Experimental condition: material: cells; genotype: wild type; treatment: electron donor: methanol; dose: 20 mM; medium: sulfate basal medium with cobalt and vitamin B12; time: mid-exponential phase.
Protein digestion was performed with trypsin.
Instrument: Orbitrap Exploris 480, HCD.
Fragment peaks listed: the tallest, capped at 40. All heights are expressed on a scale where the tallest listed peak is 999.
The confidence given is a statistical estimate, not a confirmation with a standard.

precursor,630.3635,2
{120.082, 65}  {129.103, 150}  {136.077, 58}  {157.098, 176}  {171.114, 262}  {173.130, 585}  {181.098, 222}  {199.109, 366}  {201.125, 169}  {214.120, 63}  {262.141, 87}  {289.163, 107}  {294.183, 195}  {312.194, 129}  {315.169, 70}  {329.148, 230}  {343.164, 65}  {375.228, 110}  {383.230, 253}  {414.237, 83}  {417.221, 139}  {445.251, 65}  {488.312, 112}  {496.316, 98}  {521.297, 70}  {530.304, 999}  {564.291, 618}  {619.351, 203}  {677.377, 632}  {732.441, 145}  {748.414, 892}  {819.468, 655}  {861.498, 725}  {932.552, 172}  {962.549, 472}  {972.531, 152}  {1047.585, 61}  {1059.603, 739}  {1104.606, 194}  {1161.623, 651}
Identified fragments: 289.163 is y3 +GGR; 417.221 is y4 +Q; 564.291 is y5 +F; 677.377 is y6 +L; 748.414 is y7 +A; 861.498 is y8 +L; 962.549 is y9 +T; 1059.603 is y10 +P; 530.304 is y10^2; 201.125 is b2 +SI; 521.297 is y10-H2O^2; 173.130 is a2; 171.114 is internal PT-CO; 181.098 is internal PT-H2O; 199.109 is internal PT; 294.183 is internal IPT-H2O; 312.194 is internal IPT; 383.230 is internal PTLA; 496.316 is internal PTLAL; 120.082 is imm(F)
Match: SIPTLALFQGGR - 99%
Modified residues: none | Formula: C57H94N16O16 | Calculated mass: 1258.7034 Da | Cleavages seen: 8 of 11 | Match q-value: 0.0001
Probable second peptide in the scan: VGGDISIMLLDK, 2+, precursor 630.85. Ions: 157.098 is b2; 214.120 is b3; 262.141 is y2; 329.148 is b4; 375.228 is y3; 488.312 is y4; 619.351 is y5; 732.441 is y6; 819.468 is y7; 932.552 is y8; 1047.585 is y9; 1104.606 is y10; 1161.623 is y11